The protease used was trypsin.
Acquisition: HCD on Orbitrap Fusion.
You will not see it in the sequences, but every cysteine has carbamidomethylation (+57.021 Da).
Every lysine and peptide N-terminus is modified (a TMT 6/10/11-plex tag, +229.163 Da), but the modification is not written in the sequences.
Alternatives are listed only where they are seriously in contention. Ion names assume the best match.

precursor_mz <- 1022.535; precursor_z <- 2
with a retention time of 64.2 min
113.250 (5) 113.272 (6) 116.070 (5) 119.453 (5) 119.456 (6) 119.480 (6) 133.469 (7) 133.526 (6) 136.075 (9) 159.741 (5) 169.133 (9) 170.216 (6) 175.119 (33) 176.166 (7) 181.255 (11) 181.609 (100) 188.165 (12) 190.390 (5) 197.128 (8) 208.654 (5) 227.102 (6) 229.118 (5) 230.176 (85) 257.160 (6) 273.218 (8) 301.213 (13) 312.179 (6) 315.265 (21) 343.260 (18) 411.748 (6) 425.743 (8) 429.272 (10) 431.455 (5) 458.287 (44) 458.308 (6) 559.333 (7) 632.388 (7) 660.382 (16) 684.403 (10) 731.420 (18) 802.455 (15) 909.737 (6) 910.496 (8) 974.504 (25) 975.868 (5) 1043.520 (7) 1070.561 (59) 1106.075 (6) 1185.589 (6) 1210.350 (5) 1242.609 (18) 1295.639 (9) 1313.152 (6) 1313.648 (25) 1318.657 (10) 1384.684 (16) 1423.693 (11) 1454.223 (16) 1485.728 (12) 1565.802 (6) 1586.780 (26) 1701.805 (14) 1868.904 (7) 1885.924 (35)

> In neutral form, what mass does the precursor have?
Using (m/z − 1.00728) × 2, the mass is 2043.055 Da.

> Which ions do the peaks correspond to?
175.119 → y1
458.308 → y4
1070.561 → y10
1185.589 → y11
1242.609 → y12
1313.648 → y13
1384.684 → y14
1485.728 → y15
1701.805 → y17
343.260 → b1
458.287 → b2
559.333 → b3
660.382 → b4
731.420 → b5
802.455 → b6
974.504 → b8
1295.639 → b11
1423.693 → b13
1586.780 → b14
257.160 → y2-NH3
1043.520 → b9-H2O
315.265 → a1
136.075 → Imm-Y

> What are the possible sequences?
IDTTAAGDSFSAGYLAVR - 99%

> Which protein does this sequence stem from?
2-dehydro-3-deoxygluconokinase (kdgK, P37647), residues 257 to 274.